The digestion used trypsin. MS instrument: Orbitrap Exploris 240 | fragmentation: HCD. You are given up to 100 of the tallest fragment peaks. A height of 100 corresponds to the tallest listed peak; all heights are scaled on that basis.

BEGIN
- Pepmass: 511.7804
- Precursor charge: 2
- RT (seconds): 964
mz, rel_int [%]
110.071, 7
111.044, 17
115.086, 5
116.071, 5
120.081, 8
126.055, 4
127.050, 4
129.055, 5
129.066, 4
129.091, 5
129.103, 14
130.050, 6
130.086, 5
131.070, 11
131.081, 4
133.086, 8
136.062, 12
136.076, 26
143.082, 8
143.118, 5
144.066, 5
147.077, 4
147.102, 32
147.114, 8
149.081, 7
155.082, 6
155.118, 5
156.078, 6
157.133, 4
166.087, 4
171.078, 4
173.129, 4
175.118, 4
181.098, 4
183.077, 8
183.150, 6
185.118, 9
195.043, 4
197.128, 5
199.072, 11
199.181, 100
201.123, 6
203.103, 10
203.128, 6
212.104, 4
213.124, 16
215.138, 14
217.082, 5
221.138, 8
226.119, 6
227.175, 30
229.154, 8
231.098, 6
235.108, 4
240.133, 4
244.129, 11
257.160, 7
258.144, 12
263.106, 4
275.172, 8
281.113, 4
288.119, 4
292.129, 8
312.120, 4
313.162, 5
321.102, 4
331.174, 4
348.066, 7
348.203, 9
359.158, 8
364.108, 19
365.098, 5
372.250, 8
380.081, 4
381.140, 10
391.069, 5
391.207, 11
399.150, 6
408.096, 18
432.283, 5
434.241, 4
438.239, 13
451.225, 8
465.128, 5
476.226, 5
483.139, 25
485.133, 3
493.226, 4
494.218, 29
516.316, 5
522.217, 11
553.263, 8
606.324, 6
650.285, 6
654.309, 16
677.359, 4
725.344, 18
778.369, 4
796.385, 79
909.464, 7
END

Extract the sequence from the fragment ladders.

Precursor m/z 511.7804, charge 2+, neutral mass 1021.546 Da.

The y-ion series, read from the C-terminus, with a start of 19.018 (water plus a proton):
y1 147.114: +128.096 = K
y2 275.172: +128.058 = Q
y3 438.239: +163.067 = Y
y4 553.263: +115.024 = D
y5 654.309: +101.046 = T
y6 725.344: +71.035 = A
y7 796.385: +71.041 = A
y8 909.464: +113.079 = L/I
Last y ion to MH+: 113.09 = L/I

Result: LIAATDYQK, 1021.544 Da (calculated). The steps do not tell L from I, so the letters chosen there are not shown by the ladders.

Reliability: confident
Peak identities: 129.103 is y1-H2O; 130.086 is y1-NH3; 136.076 is Y immonium; 147.114 is y1; 199.181 is a2; 226.119 is int(AAT-H2O); 227.175 is b2; 244.129 is int(AAT); 257.160 is y2-H2O; 258.144 is y2-NH3; 275.172 is y2; 288.119 is int(ATD); 359.158 is int(AATD); 438.239 is y3; 553.263 is y4; 654.309 is y5; 725.344 is y6; 778.369 is y7-H2O; 796.385 is y7; 909.464 is y8